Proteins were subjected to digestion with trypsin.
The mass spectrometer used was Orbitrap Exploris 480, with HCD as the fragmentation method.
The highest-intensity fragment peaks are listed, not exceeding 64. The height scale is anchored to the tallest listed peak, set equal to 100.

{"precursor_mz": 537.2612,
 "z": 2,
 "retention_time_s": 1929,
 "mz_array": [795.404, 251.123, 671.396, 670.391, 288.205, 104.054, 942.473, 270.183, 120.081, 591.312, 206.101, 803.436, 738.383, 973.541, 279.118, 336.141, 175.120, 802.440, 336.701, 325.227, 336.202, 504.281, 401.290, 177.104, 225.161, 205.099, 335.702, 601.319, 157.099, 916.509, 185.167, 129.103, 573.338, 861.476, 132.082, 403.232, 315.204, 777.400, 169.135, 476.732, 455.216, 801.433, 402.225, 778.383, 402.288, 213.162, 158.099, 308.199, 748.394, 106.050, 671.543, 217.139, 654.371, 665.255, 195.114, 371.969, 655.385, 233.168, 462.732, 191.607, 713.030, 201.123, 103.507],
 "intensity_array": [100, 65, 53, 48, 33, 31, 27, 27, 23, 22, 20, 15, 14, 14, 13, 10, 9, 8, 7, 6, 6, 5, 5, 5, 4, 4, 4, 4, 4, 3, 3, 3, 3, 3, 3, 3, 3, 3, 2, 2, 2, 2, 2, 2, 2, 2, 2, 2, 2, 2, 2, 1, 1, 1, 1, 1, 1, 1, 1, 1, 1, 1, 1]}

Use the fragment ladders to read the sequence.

In neutral form, the 2+ precursor at m/z 537.2612 has a mass of 1072.508 Da.

Here is the y series, read from the C-terminus and starting from water plus a proton (19.018):
y1 175.120: +156.102 = R
y2 288.205: +113.085 = L/I
y3 403.232: +115.027 = D
y4 504.281: +101.049 = T
y5 591.312: +87.031 = S
y6 738.383: +147.071 = F
y7 795.404: +57.021 = G
y8 942.473: +147.069 = F
Between the last y ion and the whole peptide (MH+): 131.04 = M

Here is the b series, read from the N-terminus and starting from a proton (1.007):
b2 279.118: +278.111 = a gap that may be F + M (this step gives no order)
b3 336.141: +57.023 = G

Assigned peptide MFGFSTDLR, theoretical mass 1072.501 Da. The mass differences alone cannot distinguish L from I.

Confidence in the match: 0.99
Assignments:
mz,ion
175.120,y1
288.205,y2
403.232,y3
504.281,y4
591.312,y5
738.383,y6
795.404,y7
942.473,y8
279.118,b2
336.141,b3
777.400,y7-H2O
778.383,y7-NH3
462.732,y8-H2O^2
251.123,a2
177.104,int. FG-CO
205.099,int. FG
104.054,Imm-M
120.081,Imm-F
Likely co-fragmented peptide: VGLMPGDLLR/2 at m/z 535.81, with b2 157.099, b3 270.183, y3 401.290, y5 573.338, y6 670.391, y7 801.433